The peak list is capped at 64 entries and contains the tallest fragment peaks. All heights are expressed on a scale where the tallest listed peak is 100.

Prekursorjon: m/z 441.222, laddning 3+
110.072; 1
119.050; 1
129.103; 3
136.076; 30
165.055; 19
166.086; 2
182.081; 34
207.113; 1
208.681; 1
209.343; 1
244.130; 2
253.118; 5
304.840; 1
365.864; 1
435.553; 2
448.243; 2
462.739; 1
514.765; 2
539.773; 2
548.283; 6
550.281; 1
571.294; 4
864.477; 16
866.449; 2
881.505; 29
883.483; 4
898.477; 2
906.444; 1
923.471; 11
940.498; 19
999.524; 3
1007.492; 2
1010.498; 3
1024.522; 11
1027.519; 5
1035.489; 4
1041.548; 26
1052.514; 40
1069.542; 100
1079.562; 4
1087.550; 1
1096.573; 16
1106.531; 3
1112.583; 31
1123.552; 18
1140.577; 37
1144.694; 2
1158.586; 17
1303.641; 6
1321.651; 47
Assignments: y1 = 182.081, y2 = 253.118, b6 = 883.483, b7 = 940.498, b8 = 1069.542, b9 = 1140.577, b6-17 = 866.449, b7-17 = 923.471, b8-17 = 1052.514, b9-17 = 1123.552, a8 = 1041.548, a9 = 1112.583, p = 1321.651, imm(H) = 110.072, imm(Y) = 136.076
Putative peptide: RRRHYNGEAY
ID confidence: good
Elemental formula: C56H84N22O16
Theoretical neutral mass: 1320.6436 Da
Cleavages seen: 4 of 9
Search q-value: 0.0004
Organism: Homo sapiens
Neutral mass: 1320.644 Da
Residues whose order the peaks leave open: R1-N6

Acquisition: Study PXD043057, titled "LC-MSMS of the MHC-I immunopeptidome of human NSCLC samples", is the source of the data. The sample derives from Homo sapiens. Experimental condition: material: lung tumor tissue; clinical group: non-small cell lung carcinoma; extract: MHC class I immunoprecipitation (W6/32), eluted peptides. Was there a digestion step? No, the peptides were measured without protease treatment. Instrument used: orbitrap.